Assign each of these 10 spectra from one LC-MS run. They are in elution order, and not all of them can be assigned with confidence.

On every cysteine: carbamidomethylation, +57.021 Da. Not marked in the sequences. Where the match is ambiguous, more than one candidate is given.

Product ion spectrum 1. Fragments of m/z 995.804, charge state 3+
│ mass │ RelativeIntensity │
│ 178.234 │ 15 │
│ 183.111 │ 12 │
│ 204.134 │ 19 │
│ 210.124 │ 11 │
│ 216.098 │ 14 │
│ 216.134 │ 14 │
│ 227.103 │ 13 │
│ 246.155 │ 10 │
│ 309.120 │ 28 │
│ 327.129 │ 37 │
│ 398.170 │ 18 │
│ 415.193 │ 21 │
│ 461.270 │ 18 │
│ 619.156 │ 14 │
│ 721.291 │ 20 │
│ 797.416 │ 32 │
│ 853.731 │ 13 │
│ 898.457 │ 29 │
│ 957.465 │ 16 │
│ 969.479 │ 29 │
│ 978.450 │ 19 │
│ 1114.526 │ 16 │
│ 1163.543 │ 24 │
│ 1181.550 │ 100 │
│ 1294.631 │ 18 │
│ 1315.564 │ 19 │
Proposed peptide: QSQAQS[Phospho]KPTTPEKAELPN[Deamidated]GDHAQSGLGK
Reliability: strong
Bonds covered: 9 of 27
Peak annotations: 204.13 = y2, 216.10 = b2, 227.10 = internal PE, 327.13 = b3-NH3, 398.17 = b4-NH3, 415.19 = b4, 461.27 = y5, 797.42 = y8, 969.48 = y10, 1114.53 = b21-H3PO4++, 1163.54 = b21++, 1181.55 = y12, 1294.63 = y13

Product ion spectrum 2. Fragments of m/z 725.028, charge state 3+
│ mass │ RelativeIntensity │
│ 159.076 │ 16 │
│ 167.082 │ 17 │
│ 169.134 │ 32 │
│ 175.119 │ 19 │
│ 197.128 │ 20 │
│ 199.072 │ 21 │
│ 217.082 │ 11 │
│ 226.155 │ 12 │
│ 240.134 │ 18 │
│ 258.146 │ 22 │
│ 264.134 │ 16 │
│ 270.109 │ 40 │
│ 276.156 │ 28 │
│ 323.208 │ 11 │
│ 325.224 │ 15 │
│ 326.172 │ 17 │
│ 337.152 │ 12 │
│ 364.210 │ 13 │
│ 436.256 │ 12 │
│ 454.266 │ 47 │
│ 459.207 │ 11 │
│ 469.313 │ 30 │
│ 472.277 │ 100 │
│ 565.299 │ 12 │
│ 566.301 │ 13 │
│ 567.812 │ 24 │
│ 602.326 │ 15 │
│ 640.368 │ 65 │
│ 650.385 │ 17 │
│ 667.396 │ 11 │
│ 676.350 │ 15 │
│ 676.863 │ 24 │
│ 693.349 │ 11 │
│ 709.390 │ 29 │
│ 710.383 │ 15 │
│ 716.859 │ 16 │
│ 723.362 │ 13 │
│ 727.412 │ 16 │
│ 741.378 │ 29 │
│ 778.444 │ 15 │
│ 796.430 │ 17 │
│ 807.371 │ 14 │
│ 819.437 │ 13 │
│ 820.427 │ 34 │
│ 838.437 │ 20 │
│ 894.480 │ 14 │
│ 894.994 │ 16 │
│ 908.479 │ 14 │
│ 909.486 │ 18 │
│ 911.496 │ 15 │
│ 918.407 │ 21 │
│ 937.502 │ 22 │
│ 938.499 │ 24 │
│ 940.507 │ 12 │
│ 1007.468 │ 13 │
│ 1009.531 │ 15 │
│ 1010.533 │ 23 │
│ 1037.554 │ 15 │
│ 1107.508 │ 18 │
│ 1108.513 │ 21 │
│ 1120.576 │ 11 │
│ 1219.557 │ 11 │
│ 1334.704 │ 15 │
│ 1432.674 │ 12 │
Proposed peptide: ASEPVKEPVQTAQS[Phospho]PAPVEK via the M+1 peak
Reliability: very strong
Bonds covered: 9 of 19
Peak annotations: 159.08 = b2, 169.13 = internal PV-CO, 197.13 = internal PV, 199.07 = internal SE-H2O, 217.08 = internal SE, 258.15 = y2-H2O, 270.11 = b3-H2O, 276.16 = y2, 325.22 = internal PVK, 326.17 = internal EPV, 454.27 = y4-H2O, 459.21 = y8-H2O++, 472.28 = y4, 640.37 = y6, 650.39 = internal PVKEPV, 709.39 = y7-H3PO4, 723.36 = b7-H2O, 741.38 = b7, 807.37 = y7, 820.43 = b8-H2O, 838.44 = b8, 908.48 = y9-H3PO4, 909.49 = y9-H3PO4 isotope, 918.41 = y8-NH3, 937.50 = b9, 938.50 = b9 isotope, 1009.53 = y10-H3PO4, 1010.53 = y10-H3PO4 isotope, 1107.51 = y10, 1108.51 = y10 isotope

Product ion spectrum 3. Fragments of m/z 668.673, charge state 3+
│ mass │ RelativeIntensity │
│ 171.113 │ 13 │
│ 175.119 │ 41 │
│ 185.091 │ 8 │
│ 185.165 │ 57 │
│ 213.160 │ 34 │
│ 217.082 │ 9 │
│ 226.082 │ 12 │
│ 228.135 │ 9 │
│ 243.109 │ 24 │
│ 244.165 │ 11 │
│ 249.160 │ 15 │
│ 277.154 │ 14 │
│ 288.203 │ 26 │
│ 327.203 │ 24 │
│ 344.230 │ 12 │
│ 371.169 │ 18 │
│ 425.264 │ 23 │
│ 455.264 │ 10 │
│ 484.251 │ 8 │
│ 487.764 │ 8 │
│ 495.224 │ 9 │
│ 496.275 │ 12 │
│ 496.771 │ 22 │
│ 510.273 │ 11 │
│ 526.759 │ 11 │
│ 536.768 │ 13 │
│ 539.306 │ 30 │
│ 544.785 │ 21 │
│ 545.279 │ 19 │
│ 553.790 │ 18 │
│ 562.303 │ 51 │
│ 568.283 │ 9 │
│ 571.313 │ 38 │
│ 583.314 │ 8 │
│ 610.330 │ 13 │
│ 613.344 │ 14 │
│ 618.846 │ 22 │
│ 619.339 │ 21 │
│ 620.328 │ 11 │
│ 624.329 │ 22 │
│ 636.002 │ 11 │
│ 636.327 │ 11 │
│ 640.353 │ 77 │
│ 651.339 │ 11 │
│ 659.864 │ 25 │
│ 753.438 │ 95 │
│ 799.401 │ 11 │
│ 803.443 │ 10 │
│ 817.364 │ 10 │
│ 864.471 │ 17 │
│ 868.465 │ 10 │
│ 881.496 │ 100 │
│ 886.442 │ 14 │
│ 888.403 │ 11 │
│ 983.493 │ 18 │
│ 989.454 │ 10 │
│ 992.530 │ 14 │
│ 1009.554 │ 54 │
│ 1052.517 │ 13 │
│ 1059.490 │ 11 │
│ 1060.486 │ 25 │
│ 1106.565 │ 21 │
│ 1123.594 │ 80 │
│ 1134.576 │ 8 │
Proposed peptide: GLESPLKKS[Phospho]PSADSIHTR via the M+1 peak
Reliability: strong
Bonds covered: 6 of 17
Peak annotations: 171.11 = b2, 175.12 = y1, 526.76 = y10-H3PO4++, 613.34 = y5, 799.40 = y7, 803.44 = y15-H3PO4++, 886.44 = y8, 983.49 = y9, 1052.52 = y10-H3PO4

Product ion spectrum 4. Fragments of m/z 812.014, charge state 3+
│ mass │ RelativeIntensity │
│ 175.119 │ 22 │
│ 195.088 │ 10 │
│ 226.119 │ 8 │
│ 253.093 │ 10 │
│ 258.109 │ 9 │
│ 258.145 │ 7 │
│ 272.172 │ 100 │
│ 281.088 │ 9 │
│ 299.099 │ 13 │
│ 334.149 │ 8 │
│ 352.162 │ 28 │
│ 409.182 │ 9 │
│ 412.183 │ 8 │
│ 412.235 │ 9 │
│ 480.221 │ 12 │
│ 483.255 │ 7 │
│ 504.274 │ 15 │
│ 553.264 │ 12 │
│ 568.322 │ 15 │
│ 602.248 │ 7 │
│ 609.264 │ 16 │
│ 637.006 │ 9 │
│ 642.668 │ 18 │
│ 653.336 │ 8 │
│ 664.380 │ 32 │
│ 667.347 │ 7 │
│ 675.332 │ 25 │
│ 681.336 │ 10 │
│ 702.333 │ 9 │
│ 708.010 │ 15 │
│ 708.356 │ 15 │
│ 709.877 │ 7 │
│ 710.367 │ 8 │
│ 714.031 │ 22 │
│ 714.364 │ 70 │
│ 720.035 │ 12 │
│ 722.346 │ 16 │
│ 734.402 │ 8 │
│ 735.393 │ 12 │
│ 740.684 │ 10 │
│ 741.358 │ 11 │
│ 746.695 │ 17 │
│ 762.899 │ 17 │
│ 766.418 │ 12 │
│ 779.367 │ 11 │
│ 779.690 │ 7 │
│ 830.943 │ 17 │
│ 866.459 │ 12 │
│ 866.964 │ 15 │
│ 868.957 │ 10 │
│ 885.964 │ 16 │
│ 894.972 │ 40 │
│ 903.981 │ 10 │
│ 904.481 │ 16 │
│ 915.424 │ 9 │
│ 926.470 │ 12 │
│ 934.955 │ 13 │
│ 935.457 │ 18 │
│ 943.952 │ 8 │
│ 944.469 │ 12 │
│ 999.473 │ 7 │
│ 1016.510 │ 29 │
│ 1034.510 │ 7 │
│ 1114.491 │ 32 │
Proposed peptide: VDHGAEIITQS[Phospho]PS[Phospho]RSSVAS[Phospho]PR
Reliability: very weak
Close rivals: VDHGAEIITQS[Phospho]PSRS[Phospho]SVAS[Phospho]PR, very weak; VDHGAEIITQS[Phospho]PSRSS[Phospho]VAS[Phospho]PR, very weak; VDHGAEIITQS[Phospho]PS[Phospho]RSS[Phospho]VASPR, very weak
Peak annotations under the best match: 175.12 = y1, 258.11 = internal GAE, 258.15 = internal SVA, 272.17 = y2, 334.15 = b3-H2O, 352.16 = b3, 409.18 = b4, 412.24 = y4-H3PO4, 480.22 = b5, 553.26 = y10-H3PO4++, 602.25 = y10++, 609.26 = b6, 722.35 = b7

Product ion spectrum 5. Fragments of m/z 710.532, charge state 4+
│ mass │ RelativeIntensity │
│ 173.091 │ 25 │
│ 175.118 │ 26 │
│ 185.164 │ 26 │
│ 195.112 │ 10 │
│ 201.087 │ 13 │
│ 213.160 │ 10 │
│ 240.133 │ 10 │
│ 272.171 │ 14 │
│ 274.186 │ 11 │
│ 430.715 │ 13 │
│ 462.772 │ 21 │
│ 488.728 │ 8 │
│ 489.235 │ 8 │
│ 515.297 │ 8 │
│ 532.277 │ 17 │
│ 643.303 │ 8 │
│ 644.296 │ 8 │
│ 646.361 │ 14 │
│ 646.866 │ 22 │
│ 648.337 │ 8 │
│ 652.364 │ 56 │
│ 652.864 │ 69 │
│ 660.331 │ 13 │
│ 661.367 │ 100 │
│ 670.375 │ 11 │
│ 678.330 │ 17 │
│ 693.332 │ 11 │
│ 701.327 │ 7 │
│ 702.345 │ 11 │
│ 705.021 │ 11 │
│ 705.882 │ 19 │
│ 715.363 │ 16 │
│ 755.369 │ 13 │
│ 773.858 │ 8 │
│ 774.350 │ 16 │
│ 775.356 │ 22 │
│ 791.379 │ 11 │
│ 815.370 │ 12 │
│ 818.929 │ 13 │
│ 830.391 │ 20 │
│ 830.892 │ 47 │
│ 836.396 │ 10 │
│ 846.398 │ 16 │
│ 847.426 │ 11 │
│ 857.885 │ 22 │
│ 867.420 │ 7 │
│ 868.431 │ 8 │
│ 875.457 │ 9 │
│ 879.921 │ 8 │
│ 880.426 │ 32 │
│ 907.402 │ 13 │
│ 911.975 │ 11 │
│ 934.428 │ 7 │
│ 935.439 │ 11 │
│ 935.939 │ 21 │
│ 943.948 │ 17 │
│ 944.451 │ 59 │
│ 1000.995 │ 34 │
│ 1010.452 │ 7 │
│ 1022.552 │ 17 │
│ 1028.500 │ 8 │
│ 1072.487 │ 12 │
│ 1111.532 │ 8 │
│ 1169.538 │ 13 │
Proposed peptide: AEGYEKT[Phospho]DDVS[Phospho]EKTS[Phospho]LADQEEVR
Reliability: very weak
Close rivals: AEGYEKTDDVS[Phospho]EKT[Phospho]S[Phospho]LADQEEVR, very weak; AEGY[Phospho]EKTDDVS[Phospho]EKTS[Phospho]LADQEEVR, very weak; AEGYEKT[Phospho]DDVSEKT[Phospho]S[Phospho]LADQEEVR, very weak
Peak annotations under the best match: 173.09 = a2, 175.12 = y1, 201.09 = b2, 274.19 = y2, 532.28 = y4, 643.30 = y5-NH3, 660.33 = y5, 775.36 = y6, 846.40 = y7, 1028.50 = y9-H3PO4

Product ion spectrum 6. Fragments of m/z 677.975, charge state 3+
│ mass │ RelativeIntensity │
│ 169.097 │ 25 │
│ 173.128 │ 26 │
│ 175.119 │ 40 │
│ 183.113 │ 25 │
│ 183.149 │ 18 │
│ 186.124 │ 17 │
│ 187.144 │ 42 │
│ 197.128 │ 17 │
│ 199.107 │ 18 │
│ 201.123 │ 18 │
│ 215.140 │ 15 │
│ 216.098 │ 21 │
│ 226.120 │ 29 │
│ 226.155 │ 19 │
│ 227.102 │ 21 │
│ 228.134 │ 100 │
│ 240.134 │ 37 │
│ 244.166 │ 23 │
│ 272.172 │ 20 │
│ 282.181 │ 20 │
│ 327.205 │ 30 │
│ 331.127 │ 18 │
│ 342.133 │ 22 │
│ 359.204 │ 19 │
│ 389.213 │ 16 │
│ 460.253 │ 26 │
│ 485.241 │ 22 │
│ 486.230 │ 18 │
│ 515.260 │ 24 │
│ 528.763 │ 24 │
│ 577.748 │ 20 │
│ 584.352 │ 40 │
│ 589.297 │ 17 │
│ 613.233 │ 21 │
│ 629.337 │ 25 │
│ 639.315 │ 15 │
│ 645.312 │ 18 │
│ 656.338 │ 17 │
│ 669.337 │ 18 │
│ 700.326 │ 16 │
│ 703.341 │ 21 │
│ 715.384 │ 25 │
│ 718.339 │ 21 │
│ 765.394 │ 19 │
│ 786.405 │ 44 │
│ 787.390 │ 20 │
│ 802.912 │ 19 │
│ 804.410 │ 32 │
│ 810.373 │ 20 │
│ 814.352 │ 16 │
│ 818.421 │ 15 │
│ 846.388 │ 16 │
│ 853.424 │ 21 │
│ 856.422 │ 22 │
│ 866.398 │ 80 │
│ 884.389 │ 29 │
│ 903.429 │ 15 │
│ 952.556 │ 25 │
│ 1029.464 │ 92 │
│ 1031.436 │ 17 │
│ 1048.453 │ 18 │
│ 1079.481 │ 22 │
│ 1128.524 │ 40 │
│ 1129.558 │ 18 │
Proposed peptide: QSSVTSQSQDVASLSS[Phospho]PSR via the M+1 peak
Reliability: weak
Close rivals: QSSVTSQSQDVASLS[Phospho]SPSR via the M+1 peak, very weak
Peak annotations under the best match: 175.12 = y1, 216.10 = b2, 359.20 = y3, 485.24 = b5-H2O, 515.26 = y5-H3PO4, 613.23 = y5, 700.33 = b7-H2O, 718.34 = b7, 786.41 = y8-H3PO4, 884.39 = y8, 1031.44 = b10-NH3, 1048.45 = b10

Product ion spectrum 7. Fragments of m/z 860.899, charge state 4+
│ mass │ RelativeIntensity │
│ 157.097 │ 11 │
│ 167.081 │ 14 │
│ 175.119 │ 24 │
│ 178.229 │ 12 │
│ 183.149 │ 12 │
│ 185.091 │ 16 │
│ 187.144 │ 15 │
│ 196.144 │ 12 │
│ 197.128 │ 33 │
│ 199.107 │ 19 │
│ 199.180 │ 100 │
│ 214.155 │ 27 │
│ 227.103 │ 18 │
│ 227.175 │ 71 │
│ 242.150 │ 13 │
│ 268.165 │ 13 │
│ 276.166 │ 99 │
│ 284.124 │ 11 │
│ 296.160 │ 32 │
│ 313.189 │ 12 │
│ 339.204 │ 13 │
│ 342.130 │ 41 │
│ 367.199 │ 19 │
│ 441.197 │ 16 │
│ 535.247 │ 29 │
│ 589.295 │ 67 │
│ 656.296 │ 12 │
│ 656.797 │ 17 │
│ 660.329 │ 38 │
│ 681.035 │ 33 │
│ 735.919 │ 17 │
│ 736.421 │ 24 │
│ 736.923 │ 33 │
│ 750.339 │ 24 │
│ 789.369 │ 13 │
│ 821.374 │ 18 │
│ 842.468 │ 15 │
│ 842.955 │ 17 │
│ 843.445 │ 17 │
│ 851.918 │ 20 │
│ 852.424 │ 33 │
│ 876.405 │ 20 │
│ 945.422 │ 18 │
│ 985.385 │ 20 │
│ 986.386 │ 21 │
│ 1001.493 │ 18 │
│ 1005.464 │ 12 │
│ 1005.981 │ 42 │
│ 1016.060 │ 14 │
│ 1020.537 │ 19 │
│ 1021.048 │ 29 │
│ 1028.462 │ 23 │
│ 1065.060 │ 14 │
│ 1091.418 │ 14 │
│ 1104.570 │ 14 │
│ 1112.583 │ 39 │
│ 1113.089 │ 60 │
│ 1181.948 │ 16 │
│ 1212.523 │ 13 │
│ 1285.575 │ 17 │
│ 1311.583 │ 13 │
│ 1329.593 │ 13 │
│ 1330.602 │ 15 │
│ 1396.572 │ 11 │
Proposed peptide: QLAALTLEDEEEVKKEADPGETS[Phospho]SEAPSETR via the M+1 peak
Reliability: moderate
Close rivals: QLAALTLEDEEEVKKEADPGET[Phospho]SSEAPSETR via the M+1 peak, very weak; QLAALT[Phospho]LEDEEEVKKEADPGETSSEAPSETR via the M+1 peak, very weak
Peak annotations under the best match: 175.12 = y1, 214.16 = a2, 242.15 = b2, 276.17 = y2, 284.12 = internal ADP, 296.16 = b3-NH3, 313.19 = b3, 367.20 = b4-NH3, 589.30 = y5, 660.33 = y6, 789.37 = y7, 876.41 = y8, 945.42 = y9-H3PO4, 1329.59 = y13-H3PO4, 1330.60 = y13-H3PO4 isotope

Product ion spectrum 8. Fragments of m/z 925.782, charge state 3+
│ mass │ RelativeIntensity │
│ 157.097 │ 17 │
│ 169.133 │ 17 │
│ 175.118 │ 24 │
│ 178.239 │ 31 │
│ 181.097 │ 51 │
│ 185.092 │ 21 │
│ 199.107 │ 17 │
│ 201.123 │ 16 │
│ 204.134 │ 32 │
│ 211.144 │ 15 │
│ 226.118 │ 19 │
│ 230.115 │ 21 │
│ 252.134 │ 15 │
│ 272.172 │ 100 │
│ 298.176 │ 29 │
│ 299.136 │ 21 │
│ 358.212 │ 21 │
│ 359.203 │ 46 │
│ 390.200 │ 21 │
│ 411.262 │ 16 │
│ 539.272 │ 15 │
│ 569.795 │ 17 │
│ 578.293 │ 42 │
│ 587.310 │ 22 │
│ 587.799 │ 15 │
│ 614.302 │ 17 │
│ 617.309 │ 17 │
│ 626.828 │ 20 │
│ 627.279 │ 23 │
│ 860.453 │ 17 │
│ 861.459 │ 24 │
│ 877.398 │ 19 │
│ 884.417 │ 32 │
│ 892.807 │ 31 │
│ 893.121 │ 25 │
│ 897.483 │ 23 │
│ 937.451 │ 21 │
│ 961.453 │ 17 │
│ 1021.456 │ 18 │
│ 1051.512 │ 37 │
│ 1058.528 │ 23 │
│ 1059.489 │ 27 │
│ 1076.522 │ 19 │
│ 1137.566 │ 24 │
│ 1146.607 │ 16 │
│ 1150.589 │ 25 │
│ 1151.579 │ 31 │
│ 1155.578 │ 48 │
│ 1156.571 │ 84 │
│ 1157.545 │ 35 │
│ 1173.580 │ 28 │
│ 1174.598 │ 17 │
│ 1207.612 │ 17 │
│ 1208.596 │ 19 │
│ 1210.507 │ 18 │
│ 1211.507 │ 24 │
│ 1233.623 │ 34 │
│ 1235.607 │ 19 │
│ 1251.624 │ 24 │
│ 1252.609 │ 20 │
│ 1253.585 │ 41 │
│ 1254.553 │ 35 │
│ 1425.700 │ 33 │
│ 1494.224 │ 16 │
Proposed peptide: SPLLSASHSGNVTPTAPPYLQES[Phospho]SPR via the M+2 peak
Reliability: weak
Close rivals: SPLLSASHSGNVTPTAPPYLQESS[Phospho]PR via the M+2 peak, weak
Peak annotations under the best match: 157.10 = a2, 175.12 = y1, 185.09 = b2, 272.17 = y2, 298.18 = b3, 359.20 = y3, 411.26 = b4, 578.29 = y10-H3PO4++, 617.31 = b13-H2O++, 627.28 = y10++, 1051.51 = b11, 1058.53 = y9-H3PO4, 1059.49 = y19++, 1150.59 = b12, 1155.58 = y10-H3PO4, 1233.62 = b13-H2O, 1251.62 = b13

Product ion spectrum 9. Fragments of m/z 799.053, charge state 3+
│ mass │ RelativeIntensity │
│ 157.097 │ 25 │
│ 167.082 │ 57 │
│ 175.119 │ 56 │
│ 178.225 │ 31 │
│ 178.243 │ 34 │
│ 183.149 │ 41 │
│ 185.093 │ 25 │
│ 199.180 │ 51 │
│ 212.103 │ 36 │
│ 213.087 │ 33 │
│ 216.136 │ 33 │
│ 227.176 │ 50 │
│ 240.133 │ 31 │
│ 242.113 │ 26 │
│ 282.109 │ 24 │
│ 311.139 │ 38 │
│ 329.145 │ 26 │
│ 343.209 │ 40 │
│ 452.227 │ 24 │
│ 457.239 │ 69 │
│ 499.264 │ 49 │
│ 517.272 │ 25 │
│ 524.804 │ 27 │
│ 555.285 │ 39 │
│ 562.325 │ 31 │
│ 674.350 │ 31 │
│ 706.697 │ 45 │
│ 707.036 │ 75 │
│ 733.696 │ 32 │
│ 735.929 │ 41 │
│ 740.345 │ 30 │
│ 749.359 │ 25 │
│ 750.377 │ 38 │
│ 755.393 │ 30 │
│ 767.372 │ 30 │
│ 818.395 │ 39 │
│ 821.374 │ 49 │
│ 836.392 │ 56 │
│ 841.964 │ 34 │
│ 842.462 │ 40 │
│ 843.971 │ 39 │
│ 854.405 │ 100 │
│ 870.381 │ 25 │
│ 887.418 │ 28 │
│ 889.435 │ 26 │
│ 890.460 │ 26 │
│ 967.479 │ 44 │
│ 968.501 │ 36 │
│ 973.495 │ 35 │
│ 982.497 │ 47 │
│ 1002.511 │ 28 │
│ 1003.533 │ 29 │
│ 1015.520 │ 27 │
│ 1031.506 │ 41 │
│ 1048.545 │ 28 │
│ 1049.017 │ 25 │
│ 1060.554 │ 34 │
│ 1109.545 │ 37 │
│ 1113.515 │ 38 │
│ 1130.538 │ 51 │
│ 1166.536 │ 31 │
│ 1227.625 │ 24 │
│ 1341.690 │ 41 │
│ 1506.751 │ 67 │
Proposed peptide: GLYPGSSKPS[Phospho]PIYISSYSSPAR via the M+1 peak
Reliability: moderate
Close rivals: GLYPGSS[Phospho]KPSPIYISSYSSPAR via the M+1 peak, very weak; GLYPGS[Phospho]SKPSPIYISSYSSPAR via the M+1 peak, very weak
Peak annotations under the best match: 175.12 = y1, 242.11 = internal PGS, 329.15 = internal PGSS, 343.21 = y3, 457.24 = internal PGSSK, 499.26 = y5-H2O, 517.27 = y5, 749.36 = y7-H2O, 767.37 = y7, 836.39 = y8-H2O, 854.41 = y8, 890.46 = b17-H3PO4++, 967.48 = y9, 1113.52 = y10-NH3, 1130.54 = y10, 1506.75 = y14-H3PO4

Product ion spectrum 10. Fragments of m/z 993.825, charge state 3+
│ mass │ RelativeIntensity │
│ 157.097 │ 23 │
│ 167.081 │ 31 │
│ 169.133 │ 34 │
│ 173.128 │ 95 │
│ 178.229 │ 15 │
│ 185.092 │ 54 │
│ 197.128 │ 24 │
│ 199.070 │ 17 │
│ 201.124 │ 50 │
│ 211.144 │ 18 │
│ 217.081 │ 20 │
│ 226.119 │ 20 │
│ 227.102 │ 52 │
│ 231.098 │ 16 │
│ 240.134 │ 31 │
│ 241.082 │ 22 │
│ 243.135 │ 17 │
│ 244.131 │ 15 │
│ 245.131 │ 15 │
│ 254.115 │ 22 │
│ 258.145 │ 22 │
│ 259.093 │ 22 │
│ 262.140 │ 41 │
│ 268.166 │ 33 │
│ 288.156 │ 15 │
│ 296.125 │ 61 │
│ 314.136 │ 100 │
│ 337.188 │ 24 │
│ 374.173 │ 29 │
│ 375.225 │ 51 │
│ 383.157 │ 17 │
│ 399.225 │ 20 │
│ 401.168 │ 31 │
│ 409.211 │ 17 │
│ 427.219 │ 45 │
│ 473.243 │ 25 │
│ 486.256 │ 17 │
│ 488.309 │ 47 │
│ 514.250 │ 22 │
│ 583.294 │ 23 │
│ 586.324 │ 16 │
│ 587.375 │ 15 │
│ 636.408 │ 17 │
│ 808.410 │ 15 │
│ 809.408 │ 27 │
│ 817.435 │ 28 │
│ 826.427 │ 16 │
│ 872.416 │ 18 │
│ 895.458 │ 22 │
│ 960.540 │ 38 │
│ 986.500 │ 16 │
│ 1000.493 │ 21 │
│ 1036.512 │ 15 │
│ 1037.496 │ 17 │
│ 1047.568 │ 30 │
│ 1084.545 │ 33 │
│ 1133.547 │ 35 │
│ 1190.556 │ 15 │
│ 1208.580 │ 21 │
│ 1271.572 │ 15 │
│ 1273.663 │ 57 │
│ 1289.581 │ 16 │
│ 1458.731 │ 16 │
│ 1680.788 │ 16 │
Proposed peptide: SLSPSELPVASVEKDS[Phospho]PESPFEVIIDK
Reliability: moderate
Close rivals: SLSPSELPVAS[Phospho]VEKDSPESPFEVIIDK, very weak
Peak annotations under the best match: 173.13 = a2, 201.12 = b2, 240.13 = internal VAS-H2O, 244.13 = y2-H2O, 258.15 = internal VAS, 262.14 = y2, 268.17 = internal PVA, 288.16 = b3, 296.13 = internal PSE-H2O, 314.14 = internal PSE, 374.17 = internal PFE, 375.23 = y3, 401.17 = internal SPSE, 427.22 = internal PSEL, 473.24 = internal PFEV, 488.31 = y4, 586.32 = internal PFEVI, 587.38 = y5, 960.54 = y8, 986.50 = y18-H3PO4++, 1047.57 = y9, 1133.55 = y20++, 1273.66 = y11

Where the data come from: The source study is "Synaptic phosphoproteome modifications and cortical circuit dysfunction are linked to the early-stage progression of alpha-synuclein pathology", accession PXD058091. Organism of origin: Mus musculus. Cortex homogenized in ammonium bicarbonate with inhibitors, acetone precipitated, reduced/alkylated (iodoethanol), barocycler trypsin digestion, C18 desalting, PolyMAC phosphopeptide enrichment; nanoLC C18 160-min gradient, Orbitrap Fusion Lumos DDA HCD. Sample details: strain: C57; material: sensorimotor cortex homogenate; treatment: monomeric alpha-synuclein (control); time: 3 months post-injection; extract: phosphopeptide enrichment (PolyMAC). The protease used was trypsin. Note that the data were acquired on Orbitrap Fusion Lumos with HCD fragmentation.